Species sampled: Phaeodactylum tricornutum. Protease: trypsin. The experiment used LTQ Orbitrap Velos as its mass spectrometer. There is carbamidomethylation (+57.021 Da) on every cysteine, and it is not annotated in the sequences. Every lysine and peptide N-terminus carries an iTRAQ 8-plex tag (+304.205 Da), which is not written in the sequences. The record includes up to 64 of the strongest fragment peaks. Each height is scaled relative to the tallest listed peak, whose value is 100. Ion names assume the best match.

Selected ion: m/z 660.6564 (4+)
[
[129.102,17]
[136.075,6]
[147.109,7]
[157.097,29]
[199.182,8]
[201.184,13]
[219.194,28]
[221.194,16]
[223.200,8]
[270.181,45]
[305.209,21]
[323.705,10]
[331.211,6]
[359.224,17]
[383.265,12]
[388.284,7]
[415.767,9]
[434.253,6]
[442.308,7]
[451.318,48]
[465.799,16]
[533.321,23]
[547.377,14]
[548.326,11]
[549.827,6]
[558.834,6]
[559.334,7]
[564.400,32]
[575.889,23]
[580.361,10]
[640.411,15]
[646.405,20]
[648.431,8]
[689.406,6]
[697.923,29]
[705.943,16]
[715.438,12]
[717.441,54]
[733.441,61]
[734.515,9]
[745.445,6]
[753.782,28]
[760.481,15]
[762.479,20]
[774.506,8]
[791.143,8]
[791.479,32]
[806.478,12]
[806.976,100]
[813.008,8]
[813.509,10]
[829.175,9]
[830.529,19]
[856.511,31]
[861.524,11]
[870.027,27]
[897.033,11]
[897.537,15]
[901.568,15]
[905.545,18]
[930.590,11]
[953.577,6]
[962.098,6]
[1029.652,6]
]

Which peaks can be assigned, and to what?
| m/z | ion |
|---|---|
| 451.318 | y(1) |
| 564.400 | y(2) |
| 734.515 | y(4) |
| 648.431 | y(6)^2 |
| 705.943 | y(7)^2 |
| 762.479 | y(8)^2 |
| 813.008 | y(9)^2 |
| 870.027 | y(10)^2 |
| 580.361 | y(10)^3 |
| 905.545 | y(11)^2 |
| 962.098 | y(12)^2 |
| 434.253 | b(1) |
| 533.321 | b(2) |
| 646.405 | b(3) |
| 717.441 | b(4) |
| 830.529 | b(5) |
| 901.568 | b(6) |
| 953.577 | b(12)^2 |
| 547.377 | y(2)-17 |
| 861.524 | y(10)-17^2 |
| 897.033 | y(11)-17^2 |
| 813.509 | y(9)^2 M+1 |
| 897.537 | y(11)-17^2 M+1 |

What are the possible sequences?
1. EVLALANTLDKEGILK [0.99]